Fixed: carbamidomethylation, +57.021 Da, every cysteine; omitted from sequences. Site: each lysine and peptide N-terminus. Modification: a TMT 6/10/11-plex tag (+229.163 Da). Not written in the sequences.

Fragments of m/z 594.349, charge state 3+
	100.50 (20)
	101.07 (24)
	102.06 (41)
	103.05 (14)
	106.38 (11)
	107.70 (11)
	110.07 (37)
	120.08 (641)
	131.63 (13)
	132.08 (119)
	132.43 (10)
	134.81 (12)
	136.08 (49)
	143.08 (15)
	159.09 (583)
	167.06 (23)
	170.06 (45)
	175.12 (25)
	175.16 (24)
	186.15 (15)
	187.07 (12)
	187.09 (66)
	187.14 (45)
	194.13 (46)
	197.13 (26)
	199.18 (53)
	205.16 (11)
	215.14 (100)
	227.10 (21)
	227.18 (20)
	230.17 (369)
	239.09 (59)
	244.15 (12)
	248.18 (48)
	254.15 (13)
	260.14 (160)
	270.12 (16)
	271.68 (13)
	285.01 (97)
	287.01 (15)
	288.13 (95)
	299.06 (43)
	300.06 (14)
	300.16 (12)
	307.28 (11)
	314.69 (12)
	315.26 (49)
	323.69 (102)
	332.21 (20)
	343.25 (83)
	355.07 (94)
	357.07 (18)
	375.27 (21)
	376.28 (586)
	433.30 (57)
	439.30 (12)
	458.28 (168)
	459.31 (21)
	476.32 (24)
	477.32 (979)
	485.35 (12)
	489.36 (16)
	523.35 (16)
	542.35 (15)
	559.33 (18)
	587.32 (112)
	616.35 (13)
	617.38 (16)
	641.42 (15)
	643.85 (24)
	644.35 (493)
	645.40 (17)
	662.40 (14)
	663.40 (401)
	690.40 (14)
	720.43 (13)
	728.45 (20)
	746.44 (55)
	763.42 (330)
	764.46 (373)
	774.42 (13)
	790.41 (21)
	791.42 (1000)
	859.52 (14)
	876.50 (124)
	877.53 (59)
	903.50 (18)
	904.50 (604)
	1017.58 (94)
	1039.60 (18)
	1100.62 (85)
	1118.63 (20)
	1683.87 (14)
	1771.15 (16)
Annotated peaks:
imm(E) 102.06
imm(F) 120.08
imm(W) 159.09
int EG 187.07
int IT-CO 187.14
int IT-H2O 197.13
int LI-CO 199.18
int IT 215.14
int LI 227.18
whole tag 230.17
int TW-CO 260.14
int TW-H2O 270.12
int TW 288.13
a(1) 315.26
y(3)-NH3++ 323.69
y(3)++ 332.21
b(1) 343.25
y(1) 376.28
b(2) 458.28
y(2)-H2O 459.31
y(2) 477.32
a(3) 559.33
b(3) 587.32
a(4) 616.35
b(4) 644.35
y(3)-H2O 645.40
y(3) 663.40
y(4)-H2O 746.44
a(5) 763.42
y(4) 764.46
b(5) 791.42
y(5)-H2O 859.52
a(6) 876.50
b(6) 904.50
b(7) 1017.58
b(8)-H2O 1100.62
b(8) 1118.63
Leading candidate: LDEGFLITWTK, confident
PTMs: only the fixed ones; Chemical formula: C79[13C]8H135N15[15N]2O22; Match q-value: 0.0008; Protein match: hexokinase (LOC100693640, A0A669EX35); Location: 728-738; Organism: Oreochromis niloticus; Residues whose order the peaks leave open: none

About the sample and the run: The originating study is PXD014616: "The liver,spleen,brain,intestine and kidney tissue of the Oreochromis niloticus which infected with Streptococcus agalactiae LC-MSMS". Sample origin: Oreochromis niloticus niloticus. The sample: fraction: 5. Digestion of the proteins employed trypsin. Setup: Q Exactive, HCD.